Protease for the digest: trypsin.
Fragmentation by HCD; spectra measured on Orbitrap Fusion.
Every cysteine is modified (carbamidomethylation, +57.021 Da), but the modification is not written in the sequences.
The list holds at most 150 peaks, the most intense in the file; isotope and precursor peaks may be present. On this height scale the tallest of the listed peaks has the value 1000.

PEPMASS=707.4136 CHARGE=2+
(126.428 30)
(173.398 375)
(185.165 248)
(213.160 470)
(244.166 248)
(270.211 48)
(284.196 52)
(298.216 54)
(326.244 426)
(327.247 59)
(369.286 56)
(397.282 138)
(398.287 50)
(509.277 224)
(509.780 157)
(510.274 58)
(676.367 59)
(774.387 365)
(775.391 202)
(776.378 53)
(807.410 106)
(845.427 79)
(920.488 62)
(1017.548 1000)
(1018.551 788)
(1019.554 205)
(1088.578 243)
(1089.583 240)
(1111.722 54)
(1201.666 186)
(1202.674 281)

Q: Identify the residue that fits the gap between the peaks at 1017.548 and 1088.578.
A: Between the peaks lies a gap of 71.030, matching alanine (A), for which the residue mass is 71.037.

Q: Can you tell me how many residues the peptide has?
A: The peptide has 13 residues.

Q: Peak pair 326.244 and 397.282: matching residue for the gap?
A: Subtraction gives 71.038, which matches the residue mass of alanine (A) (71.037).

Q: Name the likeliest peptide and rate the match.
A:
* VLLAPIMGFIDPK | 0.99

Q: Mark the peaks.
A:
y2 244.166
y6 676.367
y7 807.410
y8 920.488
y9 1017.548
y9^2 509.277
y10 1088.578
y11 1201.666
b2 213.160
b3 326.244
b4 397.282
a2 185.165
a4 369.286
int. LLA 298.216
b3+i 327.247
b4+i 398.287
y9^2+i 509.780
y9+i 1018.551
y9+2i 1019.554
y10+i 1089.583

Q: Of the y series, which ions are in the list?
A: y2, y6, y7, y8, y9, y10 and y11.

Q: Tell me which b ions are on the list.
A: b2, b3 and b4.

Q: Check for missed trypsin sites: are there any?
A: Zero missed sites.

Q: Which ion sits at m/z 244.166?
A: The peak at m/z 244.166 belongs to y2, i.e. the last 2 residues (PK), charge 1+.